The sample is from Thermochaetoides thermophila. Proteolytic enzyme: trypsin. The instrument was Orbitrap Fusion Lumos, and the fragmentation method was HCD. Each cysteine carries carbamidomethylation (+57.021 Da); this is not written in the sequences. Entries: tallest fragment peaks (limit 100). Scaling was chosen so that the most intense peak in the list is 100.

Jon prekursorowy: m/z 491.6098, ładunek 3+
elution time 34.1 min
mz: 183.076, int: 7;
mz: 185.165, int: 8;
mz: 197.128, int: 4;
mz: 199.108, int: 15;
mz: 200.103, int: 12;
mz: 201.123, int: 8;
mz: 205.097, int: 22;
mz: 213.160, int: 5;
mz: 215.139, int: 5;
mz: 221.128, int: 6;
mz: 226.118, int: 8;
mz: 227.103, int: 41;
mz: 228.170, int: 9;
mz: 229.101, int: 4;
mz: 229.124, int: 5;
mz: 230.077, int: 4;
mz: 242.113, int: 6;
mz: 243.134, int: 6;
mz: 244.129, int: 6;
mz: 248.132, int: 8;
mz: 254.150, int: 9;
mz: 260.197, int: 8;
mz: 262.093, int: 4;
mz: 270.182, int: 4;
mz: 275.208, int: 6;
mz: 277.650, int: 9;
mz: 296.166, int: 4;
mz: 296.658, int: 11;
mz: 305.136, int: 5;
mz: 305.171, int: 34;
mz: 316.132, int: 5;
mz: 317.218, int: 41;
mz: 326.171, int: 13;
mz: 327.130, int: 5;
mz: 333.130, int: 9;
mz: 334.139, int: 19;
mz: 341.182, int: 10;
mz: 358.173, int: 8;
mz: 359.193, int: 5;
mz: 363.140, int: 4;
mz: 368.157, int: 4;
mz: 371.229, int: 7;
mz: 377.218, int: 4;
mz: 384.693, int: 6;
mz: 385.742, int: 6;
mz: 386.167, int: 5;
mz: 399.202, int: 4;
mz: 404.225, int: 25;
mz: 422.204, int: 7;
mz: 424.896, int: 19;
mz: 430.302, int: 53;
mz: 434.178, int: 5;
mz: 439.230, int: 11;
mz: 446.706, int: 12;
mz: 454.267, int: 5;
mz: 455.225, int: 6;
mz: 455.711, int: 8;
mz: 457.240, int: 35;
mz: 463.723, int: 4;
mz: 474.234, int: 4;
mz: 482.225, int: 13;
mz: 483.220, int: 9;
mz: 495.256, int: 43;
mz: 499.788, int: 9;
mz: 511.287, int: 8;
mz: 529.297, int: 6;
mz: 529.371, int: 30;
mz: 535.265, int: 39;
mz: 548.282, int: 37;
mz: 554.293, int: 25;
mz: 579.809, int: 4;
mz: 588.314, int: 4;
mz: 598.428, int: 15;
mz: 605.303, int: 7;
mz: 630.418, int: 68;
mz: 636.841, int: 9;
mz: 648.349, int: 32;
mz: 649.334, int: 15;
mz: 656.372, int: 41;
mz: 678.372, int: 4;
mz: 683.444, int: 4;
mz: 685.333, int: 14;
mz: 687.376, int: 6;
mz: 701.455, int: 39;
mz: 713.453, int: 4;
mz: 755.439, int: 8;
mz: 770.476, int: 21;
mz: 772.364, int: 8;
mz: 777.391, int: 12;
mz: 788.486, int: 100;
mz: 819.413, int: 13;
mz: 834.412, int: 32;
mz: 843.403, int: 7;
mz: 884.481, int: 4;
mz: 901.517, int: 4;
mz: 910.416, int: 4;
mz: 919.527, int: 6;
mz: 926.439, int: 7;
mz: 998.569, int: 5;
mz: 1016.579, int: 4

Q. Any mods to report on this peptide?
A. No, none to report.

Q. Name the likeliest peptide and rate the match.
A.
1) VKNDPMSATVIGIK	99%

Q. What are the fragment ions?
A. [(185.165, "internal VI-CO"), (201.123, "internal TV"), (213.160, "internal VI"), (228.170, "b2"), (229.101, "internal PM"), (229.124, "b4 2+"), (230.077, "internal ND"), (260.197, "y2"), (270.182, "internal VIG"), (277.650, "b5 2+"), (316.132, "internal PMS"), (317.218, "y3"), (327.130, "internal NDP"), (358.173, "internal KND"), (359.193, "internal SATV"), (371.229, "internal TVIG"), (385.742, "y8-H2O 2+"), (422.204, "b8 2+"), (430.302, "y4"), (439.230, "b4-H2O"), (455.225, "internal KNDP"), (457.240, "b4"), (463.723, "b9-H2O 2+"), (499.788, "y10-H2O 2+"), (529.371, "y5"), (554.293, "b5"), (630.418, "y6"), (678.372, "y13-H2O 2+"), (683.444, "y7-H2O"), (685.333, "b6"), (687.376, "y13 2+"), (701.455, "y7"), (770.476, "y8-H2O"), (772.364, "b7"), (788.486, "y8"), (843.403, "b8"), (901.517, "y9-H2O"), (919.527, "y9"), (926.439, "b9-H2O"), (998.569, "y10-H2O"), (1016.579, "y10")]